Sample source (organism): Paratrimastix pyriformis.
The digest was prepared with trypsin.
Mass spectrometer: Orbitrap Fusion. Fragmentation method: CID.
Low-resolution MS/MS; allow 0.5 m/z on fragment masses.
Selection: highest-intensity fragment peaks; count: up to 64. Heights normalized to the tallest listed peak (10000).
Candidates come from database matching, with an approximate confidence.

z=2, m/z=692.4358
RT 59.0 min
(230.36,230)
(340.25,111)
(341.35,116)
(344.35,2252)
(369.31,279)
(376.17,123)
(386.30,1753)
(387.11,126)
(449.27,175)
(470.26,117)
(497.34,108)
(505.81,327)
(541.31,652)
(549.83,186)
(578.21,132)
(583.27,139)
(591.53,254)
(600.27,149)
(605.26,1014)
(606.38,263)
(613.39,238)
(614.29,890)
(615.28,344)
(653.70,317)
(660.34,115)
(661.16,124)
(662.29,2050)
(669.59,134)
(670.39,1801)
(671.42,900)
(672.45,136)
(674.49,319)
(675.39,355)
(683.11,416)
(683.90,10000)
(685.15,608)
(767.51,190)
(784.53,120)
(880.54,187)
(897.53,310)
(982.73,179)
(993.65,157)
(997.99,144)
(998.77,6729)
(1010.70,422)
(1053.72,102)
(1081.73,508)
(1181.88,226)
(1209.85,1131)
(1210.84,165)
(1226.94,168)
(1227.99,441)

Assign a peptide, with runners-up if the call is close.
[TMT6plex]-RPTTVLLAQR (very high)

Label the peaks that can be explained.
y9+ = 998.77, b1+ = 386.30, b6+ = 897.53, b7+ = 1010.70, b8+ = 1081.73, b9+ = 1209.85, b9++ = 605.26, a9+ = 1181.88, parent-H2O++ = 683.90, b1+ M+1 = 387.11, b9+ M+1 = 1210.84

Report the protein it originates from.
Adaptor protein complex 1/2 (AP-1/2) (PAPYR_2423, A0ABQ8UQC8), residues 696 to 705.

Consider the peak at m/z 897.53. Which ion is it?
m/z 897.53 is assigned as b6+, that is, the first 6 residues (RPTTVL), charge 1+.